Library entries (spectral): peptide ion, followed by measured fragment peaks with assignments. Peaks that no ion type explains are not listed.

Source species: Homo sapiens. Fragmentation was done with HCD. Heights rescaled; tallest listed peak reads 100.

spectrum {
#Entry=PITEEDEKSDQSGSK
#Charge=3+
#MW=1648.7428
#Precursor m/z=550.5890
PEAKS
129.102/24 y1-H2O
147.112/3 y1
183.149/100 a2
211.144/38 b2
231.098/14 internal-TE
234.144/3 y2
312.191/5 b3
378.199/6 y4
489.227/4 y5-NH3
506.257/12 y5
621.286/5 y6
667.295/5 b6-H2O
685.301/23 b6
708.315/30 y7
720.310/20 y13++
776.855/5 y14++
836.411/4 y8
}
Confidence: confident